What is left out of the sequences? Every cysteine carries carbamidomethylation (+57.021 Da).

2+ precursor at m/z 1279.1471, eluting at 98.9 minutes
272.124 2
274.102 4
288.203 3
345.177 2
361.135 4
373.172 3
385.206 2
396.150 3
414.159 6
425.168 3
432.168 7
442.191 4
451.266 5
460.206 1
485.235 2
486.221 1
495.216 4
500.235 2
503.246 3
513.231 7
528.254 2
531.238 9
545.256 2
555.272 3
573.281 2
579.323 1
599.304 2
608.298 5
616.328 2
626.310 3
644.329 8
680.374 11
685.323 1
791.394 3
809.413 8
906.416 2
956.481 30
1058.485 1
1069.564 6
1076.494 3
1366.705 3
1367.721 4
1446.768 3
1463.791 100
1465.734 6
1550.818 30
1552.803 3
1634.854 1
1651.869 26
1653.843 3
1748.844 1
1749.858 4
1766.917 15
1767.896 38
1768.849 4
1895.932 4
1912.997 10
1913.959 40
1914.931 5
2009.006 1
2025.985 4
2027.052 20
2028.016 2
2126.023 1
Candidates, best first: {"ASTGDVLFDTSPSPLIFETQYLR": 0.99}
Modifications: none
Share of listed intensity explained: 75%
Bonds covered: 14 of 22
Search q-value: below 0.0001
Protein's organism: Sordaria macrospora
Peaks accounted for:
272.124 2 int(GDV)
274.102 4 int(TGD)
288.203 3 y2
345.177 2 n/a
361.135 4 int(STGD)
373.172 3 int(TGDV)
385.206 2 int(GDVL)
396.150 3 n/a
414.159 6 b5-H2O
425.168 3 n/a
432.168 7 b5
442.191 4 n/a
451.266 5 y3
460.206 1 n/a
485.235 2 n/a
486.221 1 n/a
495.216 4 n/a
500.235 2 n/a
503.246 3 a6
513.231 7 b6-H2O
528.254 2 n/a
531.238 9 b6
545.256 2 n/a
555.272 3 n/a
573.281 2 n/a
579.323 1 y4
599.304 2 n/a
608.298 5 n/a
616.328 2 a7
626.310 3 b7-H2O
644.329 8 b7
680.374 11 y5
685.323 1 n/a
791.394 3 b8
809.413 8 y6
906.416 2 b9
956.481 30 y7
1058.485 1 n/a
1069.564 6 y8
1076.494 3 b11-H2O
1366.705 3 n/a
1367.721 4 n/a
1446.768 3 y12-NH3
1463.791 100 y12
1465.734 6 n/a
1550.818 30 y13
1552.803 3 n/a
1634.854 1 y14-NH3
1651.869 26 y14
1653.843 3 n/a
1748.844 1 b17
1749.858 4 y15-NH3
1766.917 15 y15
1767.896 38 n/a
1768.849 4 n/a
1895.932 4 y16-H2O
1912.997 10 n/a
1913.959 40 y16
1914.931 5 n/a
2009.006 1 y17-H2O
2025.985 4 n/a
2027.052 20 y17
2028.016 2 n/a
2126.023 1 n/a

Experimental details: The sample was obtained from Sordaria macrospora. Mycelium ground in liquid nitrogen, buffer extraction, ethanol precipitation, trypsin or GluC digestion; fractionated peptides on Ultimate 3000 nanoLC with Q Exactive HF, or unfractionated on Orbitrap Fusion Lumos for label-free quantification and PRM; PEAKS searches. Sample details: strain: R19027 (wild type); genotype: wild type; genome: PRJNA391581; material: mycelium; time: 7 days; medium: BMM liquid medium; method: trypsin digestion, pH 8. Digestion protease: trypsin.